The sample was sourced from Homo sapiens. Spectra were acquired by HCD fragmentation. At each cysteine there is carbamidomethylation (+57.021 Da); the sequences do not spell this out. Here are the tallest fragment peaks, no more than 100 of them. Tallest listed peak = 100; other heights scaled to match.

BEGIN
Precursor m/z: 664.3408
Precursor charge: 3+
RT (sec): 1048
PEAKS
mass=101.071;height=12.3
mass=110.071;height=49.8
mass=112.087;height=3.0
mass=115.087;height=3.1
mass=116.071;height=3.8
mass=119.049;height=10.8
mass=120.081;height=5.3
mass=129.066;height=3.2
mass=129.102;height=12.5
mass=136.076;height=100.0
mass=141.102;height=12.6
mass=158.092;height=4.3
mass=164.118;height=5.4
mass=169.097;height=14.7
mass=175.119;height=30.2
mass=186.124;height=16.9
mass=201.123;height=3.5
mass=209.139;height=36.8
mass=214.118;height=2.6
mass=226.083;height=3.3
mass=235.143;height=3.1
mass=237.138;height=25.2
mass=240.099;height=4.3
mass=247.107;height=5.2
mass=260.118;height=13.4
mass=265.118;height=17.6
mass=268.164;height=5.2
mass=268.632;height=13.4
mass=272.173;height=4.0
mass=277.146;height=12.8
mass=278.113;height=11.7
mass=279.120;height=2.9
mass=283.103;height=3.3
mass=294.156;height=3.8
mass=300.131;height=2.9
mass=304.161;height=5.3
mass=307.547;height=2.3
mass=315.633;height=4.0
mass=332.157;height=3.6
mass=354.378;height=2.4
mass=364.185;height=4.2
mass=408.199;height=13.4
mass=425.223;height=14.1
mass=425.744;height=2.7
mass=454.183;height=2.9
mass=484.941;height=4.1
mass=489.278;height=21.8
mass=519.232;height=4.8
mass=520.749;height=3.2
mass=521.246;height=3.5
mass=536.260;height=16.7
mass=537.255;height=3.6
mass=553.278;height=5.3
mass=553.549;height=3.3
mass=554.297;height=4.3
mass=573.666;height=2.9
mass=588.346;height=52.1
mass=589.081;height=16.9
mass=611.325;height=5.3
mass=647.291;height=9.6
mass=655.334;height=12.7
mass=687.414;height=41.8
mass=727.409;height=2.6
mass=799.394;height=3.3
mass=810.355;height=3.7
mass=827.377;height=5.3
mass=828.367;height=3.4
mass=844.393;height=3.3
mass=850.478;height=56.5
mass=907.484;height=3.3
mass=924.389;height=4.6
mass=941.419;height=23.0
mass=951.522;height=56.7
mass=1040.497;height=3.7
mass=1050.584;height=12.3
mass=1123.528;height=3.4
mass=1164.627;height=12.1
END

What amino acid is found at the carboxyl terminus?
Glycine (G)

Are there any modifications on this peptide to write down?
No modifications to list.

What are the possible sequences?
HVGNQQYNVTYVVKERG
Assignment confidence: 0.99
Competing matches: none in contention

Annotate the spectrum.
* 101.071 = imm(Q)
* 110.071 = imm(H)
* 112.087 = imm(R-NH3)
* 136.076 = imm(Y)
* 186.124 = int NV-CO
* 201.123 = int VT
* 209.139 = a2
* 214.118 = int NV
* 237.138 = b2
* 247.107 = int TY-H2O
* 260.118 = b5-NH3(2+)
* 265.118 = int TY
* 268.632 = b5(2+)
* 278.113 = int YN
* 294.156 = b3
* 300.131 = int GNQ
* 364.185 = int VTY
* 408.199 = b4
* 425.744 = y7(2+)
* 489.278 = y4
* 519.232 = b5-NH3
* 520.749 = b9(2+)
* 521.246 = b9(2+)+i
* 536.260 = b5
* 588.346 = y5
* 647.291 = b6-NH3
* 687.414 = y6
* 810.355 = b7-NH3
* 827.377 = b7
* 850.478 = y7
* 924.389 = b8-NH3
* 941.419 = b8
* 951.522 = y8
* 1040.497 = b9
* 1050.584 = y9
* 1123.528 = b10-H2O
* 1164.627 = y10